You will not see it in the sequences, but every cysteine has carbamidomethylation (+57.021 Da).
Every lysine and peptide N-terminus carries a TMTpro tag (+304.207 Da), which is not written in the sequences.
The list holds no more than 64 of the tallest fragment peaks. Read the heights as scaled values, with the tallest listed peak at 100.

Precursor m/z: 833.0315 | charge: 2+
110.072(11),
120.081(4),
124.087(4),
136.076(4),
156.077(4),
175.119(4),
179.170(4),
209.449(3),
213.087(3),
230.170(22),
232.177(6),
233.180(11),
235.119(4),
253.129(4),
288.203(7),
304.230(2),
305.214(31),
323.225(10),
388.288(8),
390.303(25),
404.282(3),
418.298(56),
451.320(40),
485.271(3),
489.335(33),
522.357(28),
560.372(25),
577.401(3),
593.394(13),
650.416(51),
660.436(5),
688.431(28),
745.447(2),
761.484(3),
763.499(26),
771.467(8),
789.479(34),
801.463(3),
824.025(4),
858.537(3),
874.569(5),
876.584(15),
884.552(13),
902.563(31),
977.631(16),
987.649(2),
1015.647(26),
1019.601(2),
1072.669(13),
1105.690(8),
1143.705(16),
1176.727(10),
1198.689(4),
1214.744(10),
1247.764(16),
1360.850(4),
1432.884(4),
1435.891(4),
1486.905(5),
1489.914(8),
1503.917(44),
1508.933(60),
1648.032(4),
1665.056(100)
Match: IAAQTLLGAAK
P(correct): 99%
Modifications: only the fixed ones; Chemical formula: C63[13C]14H135N15[15N]4O20; Mass error: +0.2 ppm; Matched intensity: 72%; Bonds covered: 10 of 10; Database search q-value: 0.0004; Protein match: Pyrroline-5-carboxylate reductase (PYCR3, A0A9F5JB60); Observed mass: 1664.048 Da
Annotation:
305.214	tag ion
390.303	a1
418.298	b1
451.320	y1
489.335	b2
522.357	y2
560.372	b3
593.394	y3
650.416	y4
660.436	a4
688.431	b4
761.484	a5
763.499	y5
771.467	b5-H2O
789.479	b5
824.025	prec-H2O 2+
874.569	a6
876.584	y6
884.552	b6-H2O
902.563	b6
977.631	y7
987.649	a7
1015.647	b7
1072.669	b8
1105.690	y8
1143.705	b9
1176.727	y9
1214.744	b10
1247.764	y10
1665.056	prec

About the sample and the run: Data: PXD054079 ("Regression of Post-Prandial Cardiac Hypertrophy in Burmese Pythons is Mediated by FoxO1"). Species: Python bivittatus. Experimental condition: material: heart ventricle tissue; mixed: pooled feeding timepoints (TMT multiplex). Enzyme used for proteolysis: trypsin. Spectra were acquired on Q Exactive HF-X. The software merged each recognised isotope cluster into one peak at charge 1.